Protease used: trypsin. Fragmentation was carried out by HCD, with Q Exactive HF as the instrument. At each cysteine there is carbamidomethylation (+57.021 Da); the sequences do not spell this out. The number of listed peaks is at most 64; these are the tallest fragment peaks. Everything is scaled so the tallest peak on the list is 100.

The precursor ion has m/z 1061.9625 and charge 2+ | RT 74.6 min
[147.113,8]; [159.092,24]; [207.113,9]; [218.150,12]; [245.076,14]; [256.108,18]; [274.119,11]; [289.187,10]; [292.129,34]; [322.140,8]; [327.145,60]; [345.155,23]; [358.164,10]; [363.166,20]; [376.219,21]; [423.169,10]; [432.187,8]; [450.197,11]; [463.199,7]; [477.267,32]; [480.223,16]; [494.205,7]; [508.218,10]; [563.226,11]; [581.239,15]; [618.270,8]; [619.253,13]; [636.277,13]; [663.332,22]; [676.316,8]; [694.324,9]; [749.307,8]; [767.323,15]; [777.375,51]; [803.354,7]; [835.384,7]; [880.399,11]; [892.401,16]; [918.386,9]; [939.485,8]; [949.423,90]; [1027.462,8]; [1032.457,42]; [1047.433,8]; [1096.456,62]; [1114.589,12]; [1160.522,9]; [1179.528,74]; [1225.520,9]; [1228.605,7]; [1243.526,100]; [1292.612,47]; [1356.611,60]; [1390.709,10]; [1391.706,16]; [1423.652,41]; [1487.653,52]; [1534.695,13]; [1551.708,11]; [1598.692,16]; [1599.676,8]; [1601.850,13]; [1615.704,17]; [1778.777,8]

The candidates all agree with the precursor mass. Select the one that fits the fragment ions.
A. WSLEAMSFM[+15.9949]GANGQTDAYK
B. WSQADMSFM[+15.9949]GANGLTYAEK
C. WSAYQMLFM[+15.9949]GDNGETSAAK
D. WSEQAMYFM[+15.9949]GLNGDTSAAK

It's C: WSAYQMLFM[+15.9949]GDNGETSAAK. In terms of matched b and y ions, the counts are 2 for A, 2 for B, 22 for C and 6 for D.

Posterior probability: 0.99
Marked peaks:
147.113,y1
159.092,immonium W
218.150,y2
256.108,b2-H2O
274.119,b2
289.187,y3
292.129,int. YQ
322.140,int. SAY
327.145,b3-H2O
345.155,b3
363.166,int. AYQ
376.219,y4
423.169,int. YQM
450.197,int. SAYQ
477.267,y5
480.223,a4
494.205,int. AYQM
508.218,b4
618.270,b5-H2O
619.253,b5-NH3
636.277,b5
663.332,y7
749.307,b6-H2O
767.323,b6
777.375,y8
880.399,b7
892.401,y9
949.423,y10
1027.462,b8
1032.457,y11-CH4SO
1096.456,y11
1179.528,y12-CH4SO
1225.520,y12-H2O
1243.526,y12
1292.612,y13-CH4SO
1356.611,y13
1423.652,y14-CH4SO
1487.653,y14
1551.708,y15-CH4SO
1598.692,y15-NH3
1615.704,y15
1778.777,y16